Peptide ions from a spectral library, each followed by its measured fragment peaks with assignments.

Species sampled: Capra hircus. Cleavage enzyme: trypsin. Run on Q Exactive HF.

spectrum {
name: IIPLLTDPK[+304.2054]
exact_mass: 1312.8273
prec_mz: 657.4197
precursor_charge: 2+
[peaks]
	1009.562   23
	877.524   49 y5
	796.496   17
	764.444   75 y4
	710.434   20
	663.396   39 y3
	661.417   21
	634.354   31
	600.364   21
	564.850   55
	550.847   61
	548.367   999 y2
	547.363   26
	540.304   51 int PLLTD
	530.345   37
	522.290   25
	517.364   116
	489.366   41
	483.314   104
	469.316   18
	451.313   140 y1
	439.238   37
	426.770   433
	418.294   542
	407.266   30
	390.301   107
	388.281   25
	369.258   61
	330.173   18
	324.229   137 b3
	312.154   19
	305.208   170
	304.227   55
	282.173   18
	280.167   22
	274.687   51
	271.185   24
	227.423   49
	227.176   95 b2
	223.201   105
	221.195   109
	219.193   146
	215.141   18
	211.144   594
	205.191   102
	203.184   128
	201.183   221
	199.181   220 a2
	183.149   655
	165.118   30
	163.111   42
	159.105   41
	157.097   23
	149.117   69
	147.109   180
	145.101   123
	143.104   50
	141.103   66
	141.091   80
	141.066   19
	139.087   72
	138.055   21
	136.076   79
	110.072   23
}
Probability: 0.99